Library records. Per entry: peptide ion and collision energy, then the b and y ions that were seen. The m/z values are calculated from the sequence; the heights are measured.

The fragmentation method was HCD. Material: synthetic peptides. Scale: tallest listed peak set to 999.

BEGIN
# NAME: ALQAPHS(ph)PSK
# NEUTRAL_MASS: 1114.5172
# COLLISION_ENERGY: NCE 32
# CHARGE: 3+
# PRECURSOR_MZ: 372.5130
(147.113,889) <y(1)>
(185.128,529) <b(2)>
(234.145,509) <y(2)>
(313.187,390) <b(3)>
(318.131,330) <y(5)++>
(331.198,999) <y(3)>
(366.657,909) <y(6)++>
(402.176,140) <y(7)++>
(498.196,300) <y(4)>
(635.255,240) <y(5)>
(732.308,669) <y(6)>
(785.334,70) <b(7)>
(803.345,170) <y(7)>
END

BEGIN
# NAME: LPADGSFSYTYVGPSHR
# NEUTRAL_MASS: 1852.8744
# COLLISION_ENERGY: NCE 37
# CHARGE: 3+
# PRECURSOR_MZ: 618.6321
(175.119,200) <y(1)>
(211.144,40) <b(2)>
(248.635,90) <y(4)++>
(277.146,130) <y(5)++>
(312.178,60) <y(2)>
(326.680,20) <y(6)++>
(397.208,20) <b(4)>
(399.210,90) <y(3)>
(454.230,10) <b(5)>
(496.263,270) <y(4)>
(541.262,10) <b(6)>
(553.284,999) <y(5)>
(652.353,450) <y(6)>
(688.330,40) <b(7)>
(729.344,10) <y(13)++>
(775.362,80) <b(8)>
(815.416,310) <y(7)>
(916.464,190) <y(8)>
(938.425,20) <b(9)>
(1039.473,10) <b(10)>
(1079.527,50) <y(9)>
(1166.559,60) <y(10)>
END

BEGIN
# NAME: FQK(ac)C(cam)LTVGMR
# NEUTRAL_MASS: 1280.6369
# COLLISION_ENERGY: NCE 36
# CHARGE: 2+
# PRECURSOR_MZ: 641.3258
(175.119,190) <y(1)>
(276.134,210) <b(2)>
(306.159,20) <y(2)>
(363.181,290) <y(3)>
(446.240,190) <b(3)>
(462.249,170) <y(4)>
(503.762,10) <y(8)++>
(563.297,400) <y(5)>
(676.381,370) <y(6)>
(836.412,849) <y(7)>
(1006.517,999) <y(8)>
(1134.576,30) <y(9)>
END

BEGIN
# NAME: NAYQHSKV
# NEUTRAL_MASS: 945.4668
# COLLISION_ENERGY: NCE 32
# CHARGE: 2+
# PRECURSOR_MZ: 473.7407
(118.086,470) <y(1)>
(186.087,999) <b(2)>
(246.181,420) <y(2)>
(333.213,509) <y(3)>
(349.151,340) <b(3)>
(381.201,220) <y(6)++>
(470.272,749) <y(4)>
(598.331,240) <y(5)>
(761.394,999) <y(6)>
(832.431,210) <y(7)>
END

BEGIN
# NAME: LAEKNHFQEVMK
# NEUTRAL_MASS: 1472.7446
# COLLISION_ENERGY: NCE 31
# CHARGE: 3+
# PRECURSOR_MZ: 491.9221
(147.113,400) <y(1)>
(185.128,300) <b(2)>
(278.153,360) <y(2)>
(314.171,20) <b(3)>
(347.188,50) <b(6)++>
(377.222,100) <y(3)>
(391.199,60) <y(6)++>
(459.729,70) <y(7)++>
(484.751,60) <b(8)++>
(506.264,120) <y(4)>
(516.750,110) <y(8)++>
(549.272,250) <b(9)++>
(580.798,270) <y(9)++>
(598.807,130) <b(10)++>
(634.323,200) <y(5)>
(645.319,470) <y(10)++>
(664.327,20) <b(11)++>
(680.838,999) <y(11)++>
(693.368,120) <b(6)>
(781.391,260) <y(6)>
(918.450,150) <y(7)>
(1032.493,130) <y(8)>
END

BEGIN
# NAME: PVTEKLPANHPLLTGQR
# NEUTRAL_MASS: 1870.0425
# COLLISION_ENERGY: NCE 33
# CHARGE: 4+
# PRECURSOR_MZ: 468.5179
(175.119,90) <y(1)>
(197.128,210) <b(2)>
(298.176,130) <b(3)>
(334.703,150) <b(6)++>
(360.199,160) <y(3)>
(392.737,220) <y(7)++>
(401.891,190) <y(11)+++>
(427.219,130) <b(4)>
(461.247,370) <y(4)>
(518.288,120) <y(9)++>
(544.298,110) <b(10)++>
(553.807,130) <y(10)++>
(555.314,160) <b(5)>
(558.981,30) <y(15)+++>
(574.331,509) <y(5)>
(602.333,999) <y(11)++>
(658.875,90) <y(12)++>
(668.398,70) <b(6)>
(687.415,180) <y(6)>
(722.923,30) <y(13)++>
(784.468,769) <y(7)>
(921.526,60) <y(8)>
END

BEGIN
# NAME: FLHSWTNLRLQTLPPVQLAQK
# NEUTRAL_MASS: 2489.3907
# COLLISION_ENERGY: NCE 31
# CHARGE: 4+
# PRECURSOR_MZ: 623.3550
(147.113,140) <y(1)>
(261.160,30) <b(2)>
(275.171,60) <y(2)>
(294.179,40) <y(5)++>
(346.208,60) <y(3)>
(392.240,110) <y(7)++>
(398.219,210) <b(3)>
(440.766,999) <y(8)++>
(459.293,90) <y(4)>
(466.254,20) <b(11)+++>
(485.251,100) <b(4)>
(499.937,20) <b(12)+++>
(578.307,30) <b(9)++>
(587.351,160) <y(5)>
(634.849,70) <b(10)++>
(635.356,30) <b(16)+++>
(671.330,30) <b(5)>
(686.420,100) <y(6)>
(698.878,330) <b(11)++>
(749.402,759) <b(12)++>
(783.472,509) <y(7)>
(805.944,330) <b(13)++>
(854.470,20) <b(14)++>
(880.525,669) <y(8)>
(999.505,20) <b(8)>
END

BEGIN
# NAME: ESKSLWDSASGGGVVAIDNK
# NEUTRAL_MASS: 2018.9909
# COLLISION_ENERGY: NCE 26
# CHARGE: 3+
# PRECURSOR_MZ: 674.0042
(131.081,10) <y(2)++>
(147.113,40) <y(1)>
(261.156,240) <y(2)>
(330.190,100) <y(6)++>
(376.183,280) <y(3)>
(467.219,80) <b(8)++>
(489.267,250) <y(4)>
(502.738,50) <b(9)++>
(508.772,60) <y(11)++>
(544.291,40) <y(12)++>
(545.293,60) <b(5)>
(546.254,50) <b(10)++>
(560.304,579) <y(5)>
(603.275,50) <b(12)++>
(631.786,80) <b(13)++>
(659.372,999) <y(6)>
(681.320,100) <b(14)++>
(730.854,20) <b(15)++>
(731.372,120) <b(6)>
(758.441,120) <y(7)>
(815.462,210) <y(8)>
(846.399,90) <b(7)>
(872.484,360) <y(9)>
(929.505,500) <y(10)>
(933.431,70) <b(8)>
(1004.468,150) <b(9)>
(1016.537,440) <y(11)>
(1087.574,40) <y(12)>
(1091.500,70) <b(10)>
(1205.543,20) <b(12)>
(1262.565,90) <b(13)>
(1361.633,40) <b(14)>
END